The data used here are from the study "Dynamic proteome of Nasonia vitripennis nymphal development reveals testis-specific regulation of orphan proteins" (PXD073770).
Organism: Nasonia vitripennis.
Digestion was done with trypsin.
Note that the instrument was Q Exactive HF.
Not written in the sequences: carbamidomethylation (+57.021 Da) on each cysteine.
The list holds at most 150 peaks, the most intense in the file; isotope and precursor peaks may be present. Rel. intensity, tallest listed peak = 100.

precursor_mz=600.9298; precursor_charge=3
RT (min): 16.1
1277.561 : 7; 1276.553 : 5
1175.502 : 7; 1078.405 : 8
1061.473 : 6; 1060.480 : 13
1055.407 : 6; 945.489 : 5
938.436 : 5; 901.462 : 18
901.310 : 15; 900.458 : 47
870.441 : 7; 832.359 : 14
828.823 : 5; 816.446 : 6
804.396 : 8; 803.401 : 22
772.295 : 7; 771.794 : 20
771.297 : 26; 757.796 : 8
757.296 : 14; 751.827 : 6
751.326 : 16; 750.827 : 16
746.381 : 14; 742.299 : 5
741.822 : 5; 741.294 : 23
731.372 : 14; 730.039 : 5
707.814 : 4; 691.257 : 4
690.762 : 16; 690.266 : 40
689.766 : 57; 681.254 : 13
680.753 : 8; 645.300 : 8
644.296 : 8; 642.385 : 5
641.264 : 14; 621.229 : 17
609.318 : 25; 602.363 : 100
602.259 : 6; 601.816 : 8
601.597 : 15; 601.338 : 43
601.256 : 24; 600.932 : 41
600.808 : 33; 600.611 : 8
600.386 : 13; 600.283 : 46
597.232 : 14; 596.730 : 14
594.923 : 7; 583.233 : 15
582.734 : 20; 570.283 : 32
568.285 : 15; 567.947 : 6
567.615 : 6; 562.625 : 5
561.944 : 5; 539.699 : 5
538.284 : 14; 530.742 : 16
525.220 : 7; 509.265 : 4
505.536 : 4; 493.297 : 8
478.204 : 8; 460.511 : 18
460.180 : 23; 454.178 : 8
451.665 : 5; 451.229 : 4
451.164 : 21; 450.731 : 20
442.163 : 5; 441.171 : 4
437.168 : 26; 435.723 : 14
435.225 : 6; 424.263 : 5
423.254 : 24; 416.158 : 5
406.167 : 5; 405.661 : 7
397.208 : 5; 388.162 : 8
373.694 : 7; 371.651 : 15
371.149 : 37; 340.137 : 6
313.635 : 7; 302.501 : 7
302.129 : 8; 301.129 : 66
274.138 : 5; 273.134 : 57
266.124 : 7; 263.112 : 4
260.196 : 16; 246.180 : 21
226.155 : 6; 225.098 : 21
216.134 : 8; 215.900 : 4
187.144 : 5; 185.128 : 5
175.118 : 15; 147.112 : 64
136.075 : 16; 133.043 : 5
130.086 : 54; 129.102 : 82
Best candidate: HYSHTDCPGHADYIK
Confidence in the match: 0.99
Modifications: only the fixed ones; Formula: C78H109N23O25S; Calculated mass: 1799.7686 Da; Bond coverage: 14 of 14; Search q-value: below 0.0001; Neutral mass: 1799.768 Da; Residues whose order the peaks leave open: none
Interpreted peaks:
y1-18	129.102
y1-17	130.086
immonium C(cam)	133.043
immonium Y	136.075
y1	147.112
int SH	225.098
y2	260.196
b4^2+	263.112
int GHA	266.124
a2	273.134
a2 isotope	274.138
b2	301.129
b2 isotope	302.129
b5^2+	313.635
b6^2+	371.149
b6^2+ isotope	371.651
y6^2+	373.694
b3	388.162
y3	423.254
int SHTD	441.171
b7-18^2+	442.163
y8^2+	450.731
b7^2+	451.164
y8^2+ isotope	451.229
b7^2+ isotope	451.665
int PGHAD	478.204
b4	525.220
y9^2+	530.742
y4	538.284
precursor-18^3+	594.923
b10^2+	596.730
b10^2+ isotope	597.232
y5	609.318
int PGHADY	641.264
b12-18^2+	680.753
b12-18^2+ isotope	681.254
b12^2+	689.766
b12^2+ isotope	690.266
b12^2+ 2nd isotope	690.762
b6	741.294
y13-18^2+	741.822
b6 isotope	742.299
y6	746.381
y13^2+	750.827
y13^2+ isotope	751.326
y13^2+ 2nd isotope	751.827
b13^2+	771.297
b13^2+ isotope	771.794
b13^2+ 2nd isotope	772.295
y7	803.401
y14^2+	832.359
y8	900.458
b7	901.310
y8 isotope	901.462
b9	1055.407
y9	1060.480
y10	1175.502
y11	1276.553
y11 isotope	1277.561